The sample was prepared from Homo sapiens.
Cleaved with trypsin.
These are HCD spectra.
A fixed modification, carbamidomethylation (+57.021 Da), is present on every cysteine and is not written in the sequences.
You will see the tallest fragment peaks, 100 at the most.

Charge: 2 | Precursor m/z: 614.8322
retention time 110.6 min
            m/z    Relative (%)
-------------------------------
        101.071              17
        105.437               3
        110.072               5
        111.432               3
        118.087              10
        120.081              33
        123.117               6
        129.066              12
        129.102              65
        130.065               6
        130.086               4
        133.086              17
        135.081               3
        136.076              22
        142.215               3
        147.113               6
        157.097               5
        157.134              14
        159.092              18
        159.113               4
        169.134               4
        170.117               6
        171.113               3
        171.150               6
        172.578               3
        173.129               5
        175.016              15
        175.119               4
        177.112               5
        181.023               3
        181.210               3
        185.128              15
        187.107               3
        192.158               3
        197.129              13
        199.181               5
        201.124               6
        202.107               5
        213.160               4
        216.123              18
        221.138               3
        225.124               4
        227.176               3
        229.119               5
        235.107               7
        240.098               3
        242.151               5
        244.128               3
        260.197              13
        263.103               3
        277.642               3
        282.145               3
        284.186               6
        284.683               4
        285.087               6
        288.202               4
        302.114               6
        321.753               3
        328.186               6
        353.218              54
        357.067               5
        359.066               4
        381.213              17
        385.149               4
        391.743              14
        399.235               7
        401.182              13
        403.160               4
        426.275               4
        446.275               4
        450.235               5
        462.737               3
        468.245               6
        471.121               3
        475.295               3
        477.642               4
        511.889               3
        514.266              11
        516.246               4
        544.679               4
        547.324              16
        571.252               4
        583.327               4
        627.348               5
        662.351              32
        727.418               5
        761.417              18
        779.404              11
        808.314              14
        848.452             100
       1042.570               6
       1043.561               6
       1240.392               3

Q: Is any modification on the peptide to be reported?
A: Reportable modification: yes; cyclisation to pyroglutamate on the N-terminus.

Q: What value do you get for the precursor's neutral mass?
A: Neutral mass = 2 × (m/z − 1.00728) = 1227.650 Da.

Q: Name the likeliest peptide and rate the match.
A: [Gln->pyro-Glu]-QIGVSVDTWLK
Probability correct: 99%
Other contenders: none

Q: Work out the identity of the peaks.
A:
147.113: y1
260.197: y2
446.275: y3
547.324: y4
662.351: y5
761.417: y6
848.452: y7
225.124: b2
282.145: b3
381.213: b4
468.245: b5
129.102: y1-H2O
130.086: y1-NH3
450.235: b5-H2O
197.129: a2
353.218: a4
244.128: internal-GVS
385.149: internal-DTW-H2O
403.160: internal-DTW
516.246: internal-DTWL
101.071: imm. Q
159.092: imm. W

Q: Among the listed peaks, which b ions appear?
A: b2, b3, b4 and b5.

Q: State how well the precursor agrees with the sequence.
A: Taking 614.8322 as the calculated m/z, the error equals -0.1 ppm.

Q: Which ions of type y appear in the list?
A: y1, y2, y3, y4, y5, y6 and y7.

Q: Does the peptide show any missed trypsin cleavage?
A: None present.